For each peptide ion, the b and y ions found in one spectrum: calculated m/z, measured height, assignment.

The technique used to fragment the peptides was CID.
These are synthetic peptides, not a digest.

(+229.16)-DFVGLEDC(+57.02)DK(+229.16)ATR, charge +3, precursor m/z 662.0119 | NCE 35
mz:276.167 ab:1 = y2+
mz:345.197 ab:11 = b1+
mz:347.204 ab:2 = y3+
mz:352.734 ab:48 = y4++
mz:410.248 ab:6 = y5++
mz:490.263 ab:100 = y6++
mz:492.266 ab:10 = b2+
mz:547.777 ab:25 = y7++
mz:591.334 ab:12 = b3+
mz:612.298 ab:6 = y8++
mz:648.355 ab:16 = b4+
mz:697.351 ab:8 = y10++
mz:704.462 ab:7 = y4+
mz:746.885 ab:10 = y11++
mz:761.440 ab:12 = b5+
mz:819.489 ab:16 = y5+
mz:820.419 ab:32 = y12++
mz:854.934 ab:8 = b11++
mz:890.482 ab:15 = b6+
mz:905.458 ab:25 = b12++
mz:979.519 ab:1 = y6+
mz:1005.509 ab:40 = b7+
mz:1094.546 ab:1 = y7+
mz:1165.540 ab:2 = b8+
mz:1280.567 ab:16 = b9+

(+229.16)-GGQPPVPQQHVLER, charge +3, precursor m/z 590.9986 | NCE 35
mz:175.119 ab:1 = y1+
mz:304.162 ab:2 = y2+
mz:327.190 ab:2 = y5++
mz:344.213 ab:1 = b2+
mz:417.246 ab:5 = y3+
mz:455.249 ab:1 = y7++
mz:472.272 ab:52 = b3+
mz:503.775 ab:100 = y8++
mz:516.314 ab:5 = y4+
mz:569.324 ab:13 = b4+
mz:628.341 ab:4 = b10++
mz:650.362 ab:10 = y11++
mz:653.373 ab:8 = y5+
mz:677.875 ab:6 = b11++
mz:734.417 ab:4 = b12++
mz:765.446 ab:49 = b6+
mz:781.432 ab:8 = y6+
mz:798.938 ab:7 = b13++
mz:909.490 ab:2 = y7+
mz:990.557 ab:2 = b8+
mz:1006.543 ab:35 = y8+
mz:1118.616 ab:1 = b9+

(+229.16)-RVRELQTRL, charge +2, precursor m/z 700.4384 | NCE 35
mz:386.271 ab:2 = b1+
mz:485.340 ab:1 = b2+
mz:556.841 ab:2 = b7++
mz:630.393 ab:7 = y5+
mz:634.891 ab:100 = b8++
mz:641.441 ab:16 = b3+
mz:759.436 ab:4 = y6+
mz:770.483 ab:2 = b4+
mz:883.568 ab:1 = b5+
mz:1014.605 ab:1 = y8+

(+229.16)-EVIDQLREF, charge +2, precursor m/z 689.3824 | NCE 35
mz:359.213 ab:88 = b1+
mz:451.230 ab:12 = y3+
mz:458.281 ab:91 = b2+
mz:510.280 ab:7 = y8++
mz:542.322 ab:100 = b7++
mz:564.314 ab:12 = y4+
mz:571.365 ab:89 = b3+
mz:606.843 ab:60 = b8++
mz:692.373 ab:25 = y5+
mz:807.400 ab:23 = y6+
mz:814.451 ab:53 = b5+
mz:920.484 ab:30 = y7+
mz:927.535 ab:30 = b6+
mz:1019.552 ab:46 = y8+

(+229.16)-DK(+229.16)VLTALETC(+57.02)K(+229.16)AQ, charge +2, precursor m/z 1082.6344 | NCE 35
mz:345.197 ab:7 = b1+
mz:543.850 ab:1 = b6++
mz:575.371 ab:4 = y3+
mz:664.913 ab:1 = b8++
mz:682.376 ab:1 = y10++
mz:702.455 ab:11 = b2+
mz:715.437 ab:1 = b9++
mz:731.910 ab:8 = y11++
mz:735.402 ab:9 = y4+
mz:795.452 ab:4 = b10++
mz:801.523 ab:18 = b3+
mz:836.450 ab:21 = y5+
mz:910.539 ab:100 = y12++
mz:914.608 ab:20 = b4+
mz:965.492 ab:16 = y6+
mz:974.081 ab:33 = b11++
mz:1009.600 ab:80 = b12++
mz:1015.655 ab:11 = b5+
mz:1086.692 ab:4 = b6+
mz:1149.614 ab:13 = y8+
mz:1199.776 ab:9 = b7+
mz:1250.661 ab:16 = y9+
mz:1328.819 ab:17 = b8+
mz:1363.745 ab:17 = y10+
mz:1429.867 ab:5 = b9+
mz:1462.814 ab:7 = y11+
mz:1589.897 ab:1 = b10+
mz:1820.072 ab:4 = y12+

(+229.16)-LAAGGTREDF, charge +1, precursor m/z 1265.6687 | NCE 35
mz:414.291 ab:2 = b2+
mz:485.328 ab:3 = b3+
mz:542.350 ab:2 = b4+
mz:599.371 ab:2 = b5+
mz:700.419 ab:2 = b6+
mz:781.348 ab:1 = y7+
mz:852.385 ab:2 = y8+
mz:856.520 ab:5 = b7+
mz:923.422 ab:2 = y9+
mz:985.563 ab:5 = b8+
mz:1100.590 ab:100 = b9+

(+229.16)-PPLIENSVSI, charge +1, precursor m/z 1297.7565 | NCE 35
mz:537.360 ab:17 = b3+
mz:650.444 ab:36 = b4+
mz:779.486 ab:40 = b5+
mz:893.529 ab:37 = b6+
mz:971.541 ab:4 = y9+
mz:980.561 ab:64 = b7+
mz:1079.630 ab:100 = b8+
mz:1166.662 ab:62 = b9+

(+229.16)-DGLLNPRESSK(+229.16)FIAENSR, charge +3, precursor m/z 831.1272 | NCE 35
mz:345.197 ab:39 = b1+
mz:376.194 ab:20 = y3+
mz:402.219 ab:7 = b2+
mz:498.295 ab:10 = b7++
mz:505.237 ab:2 = y4+
mz:515.303 ab:17 = b3+
mz:562.817 ab:12 = b8++
mz:576.274 ab:15 = y5+
mz:597.346 ab:7 = y8++
mz:606.333 ab:2 = b9++
mz:628.387 ab:20 = b4+
mz:640.862 ab:5 = y9++
mz:649.849 ab:5 = b10++
mz:684.378 ab:20 = y10++
mz:689.358 ab:7 = y6+
mz:742.430 ab:41 = b5+
mz:748.899 ab:24 = y11++
mz:836.426 ab:7 = y7+
mz:839.482 ab:5 = b6+
mz:875.476 ab:39 = y13++
mz:902.012 ab:20 = b12++
mz:932.497 ab:15 = y14++
mz:958.554 ab:17 = b13++
mz:989.039 ab:24 = y15++
mz:994.073 ab:12 = b14++
mz:995.584 ab:24 = b7+
mz:1045.581 ab:10 = y16++
mz:1058.594 ab:49 = b15++
mz:1074.092 ab:100 = y17++
mz:1115.615 ab:15 = b16++
mz:1124.626 ab:10 = b8+
mz:1159.131 ab:71 = b17++
mz:1193.684 ab:5 = y8+
mz:1280.716 ab:7 = y9+
mz:1298.690 ab:2 = b10+
mz:1367.748 ab:7 = y10+
mz:1496.791 ab:5 = y11+

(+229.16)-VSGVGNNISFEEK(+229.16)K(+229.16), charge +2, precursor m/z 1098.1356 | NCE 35
mz:329.239 ab:12 = b1+
mz:376.276 ab:14 = y1+
mz:416.271 ab:15 = b2+
mz:473.292 ab:27 = b3+
mz:572.361 ab:33 = b4+
mz:629.382 ab:12 = b5+
mz:669.905 ab:2 = y7++
mz:726.927 ab:8 = y8++
mz:733.534 ab:78 = y2+
mz:743.425 ab:27 = b6+
mz:783.948 ab:7 = y9++
mz:812.459 ab:28 = y10++
mz:857.468 ab:64 = b7+
mz:861.993 ab:6 = y11++
mz:862.576 ab:69 = y3+
mz:890.504 ab:20 = y12++
mz:910.501 ab:32 = b13++
mz:934.020 ab:82 = y13++
mz:970.552 ab:54 = b8+
mz:991.619 ab:33 = y4+
mz:1057.584 ab:22 = b9+
mz:1138.687 ab:33 = y5+
mz:1204.652 ab:11 = b10+
mz:1225.719 ab:100 = y6+
mz:1333.695 ab:37 = b11+
mz:1338.803 ab:24 = y7+
mz:1452.846 ab:20 = y8+
mz:1462.738 ab:37 = b12+
mz:1566.889 ab:10 = y9+
mz:1623.911 ab:43 = y10+
mz:1722.979 ab:5 = y11+
mz:1780.000 ab:10 = y12+
mz:1819.995 ab:11 = b13+
mz:1867.033 ab:30 = y13+

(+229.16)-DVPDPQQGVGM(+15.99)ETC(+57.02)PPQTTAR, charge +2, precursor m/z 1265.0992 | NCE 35
mz:444.266 ab:12 = b2+
mz:656.345 ab:100 = b4+
mz:753.398 ab:2 = b5+
mz:770.416 ab:27 = y7+
mz:881.457 ab:4 = b6+
mz:930.446 ab:6 = y8+
mz:937.430 ab:4 = y17++
mz:1009.515 ab:6 = b7+
mz:1031.494 ab:10 = y9+
mz:1043.470 ab:6 = y19++
mz:1066.537 ab:2 = b8+
mz:1093.004 ab:4 = y20++
mz:1160.536 ab:4 = y10+
mz:1165.605 ab:10 = b9+
mz:1222.627 ab:2 = b10+
mz:1364.593 ab:8 = y12+
mz:1498.704 ab:2 = b12+
mz:1520.683 ab:6 = y14+
mz:1759.783 ab:10 = b14+
mz:1856.836 ab:4 = b15+
mz:1873.853 ab:83 = y17+

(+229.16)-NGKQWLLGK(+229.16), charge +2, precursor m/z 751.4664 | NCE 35
mz:330.236 ab:2 = y4++
mz:376.276 ab:31 = y1+
mz:422.237 ab:1 = b5++
mz:433.297 ab:89 = y2+
mz:478.779 ab:1 = b6++
mz:487.305 ab:1 = y6++
mz:529.330 ab:28 = b3+
mz:546.381 ab:79 = y3+
mz:563.832 ab:2 = b8++
mz:657.388 ab:47 = b4+
mz:659.465 ab:47 = y4+
mz:843.467 ab:53 = b5+
mz:845.545 ab:39 = y5+
mz:956.552 ab:100 = b6+
mz:973.603 ab:16 = y6+
mz:1069.636 ab:69 = b7+
mz:1126.657 ab:23 = b8+
mz:1158.720 ab:1 = y8+

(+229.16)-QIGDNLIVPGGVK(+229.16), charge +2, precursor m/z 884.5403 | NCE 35
mz:358.229 ab:7 = b1+
mz:376.276 ab:7 = y1+
mz:471.313 ab:4 = b2+
mz:475.344 ab:1 = y2+
mz:528.334 ab:3 = b3+
mz:532.366 ab:3 = y3+
mz:589.387 ab:3 = y4+
mz:643.361 ab:33 = b4+
mz:686.440 ab:100 = y5+
mz:757.404 ab:8 = b5+
mz:785.508 ab:22 = y6+
mz:870.488 ab:12 = b6+
mz:898.592 ab:7 = y7+
mz:983.572 ab:31 = b7+
mz:1011.676 ab:3 = y8+
mz:1082.641 ab:61 = b8+
mz:1125.719 ab:20 = y9+
mz:1240.746 ab:1 = y10+
mz:1297.768 ab:5 = y11+
mz:1392.805 ab:4 = b12+
mz:1410.852 ab:6 = y12+

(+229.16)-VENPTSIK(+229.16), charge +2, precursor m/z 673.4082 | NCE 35
mz:329.239 ab:26 = b1+
mz:376.276 ab:45 = y1+
mz:387.750 ab:1 = y5++
mz:444.771 ab:2 = y6++
mz:458.281 ab:66 = b2+
mz:489.360 ab:19 = y2+
mz:572.324 ab:79 = b3+
mz:576.392 ab:20 = y3+
mz:677.440 ab:4 = y4+
mz:770.425 ab:10 = b5+
mz:774.492 ab:100 = y5+
mz:857.457 ab:16 = b6+
mz:888.535 ab:59 = y6+
mz:970.541 ab:17 = b7+
mz:1017.578 ab:45 = y7+

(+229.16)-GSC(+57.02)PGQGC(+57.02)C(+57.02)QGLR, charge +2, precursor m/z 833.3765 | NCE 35
mz:287.192 ab:7 = b1+
mz:288.203 ab:4 = y2+
mz:345.224 ab:5 = y3+
mz:374.224 ab:18 = b2+
mz:397.176 ab:3 = y6++
mz:425.687 ab:1 = y7++
mz:473.283 ab:13 = y4+
mz:489.716 ab:2 = y8++
mz:518.227 ab:5 = y9++
mz:534.254 ab:48 = b3+
mz:566.753 ab:7 = y10++
mz:631.307 ab:5 = b4+
mz:633.314 ab:27 = y5+
mz:646.768 ab:1 = y11++
mz:688.329 ab:14 = b5+
mz:690.284 ab:8 = y12++
mz:793.344 ab:26 = y6+
mz:816.387 ab:67 = b6+
mz:850.366 ab:28 = y7+
mz:873.409 ab:16 = b7+
mz:978.424 ab:8 = y8+
mz:1033.439 ab:29 = b8+
mz:1035.446 ab:11 = y9+
mz:1132.499 ab:100 = y10+
mz:1193.470 ab:11 = b9+
mz:1292.529 ab:13 = y11+
mz:1321.528 ab:15 = b10+
mz:1378.550 ab:7 = b11+
mz:1379.561 ab:14 = y12+
mz:1491.634 ab:23 = b12+